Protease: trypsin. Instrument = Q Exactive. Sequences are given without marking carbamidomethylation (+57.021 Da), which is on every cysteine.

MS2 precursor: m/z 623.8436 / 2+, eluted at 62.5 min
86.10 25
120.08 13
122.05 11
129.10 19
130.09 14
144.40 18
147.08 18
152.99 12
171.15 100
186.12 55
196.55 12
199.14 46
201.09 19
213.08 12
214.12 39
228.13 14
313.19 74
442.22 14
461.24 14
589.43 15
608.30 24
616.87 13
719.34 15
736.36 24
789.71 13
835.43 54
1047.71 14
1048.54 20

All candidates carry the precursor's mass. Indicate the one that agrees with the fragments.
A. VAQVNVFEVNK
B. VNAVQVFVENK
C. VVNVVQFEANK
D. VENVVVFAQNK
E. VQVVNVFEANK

Option C, VVNVVQFEANK.

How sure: 0.99
Fragment matches: {"immonium F": 120.08, "y1-H2O": 129.10, "y1-NH3": 130.09, "a2": 171.15, "int(VN-CO)": 186.12, "b2": 199.14, "int(EA)": 201.09, "int(VN)": 214.12, "int(VQ)": 228.13, "b3": 313.19, "y4": 461.24, "y5": 608.30, "y6-NH3": 719.34, "y6": 736.36, "y7": 835.43, "y9": 1048.54}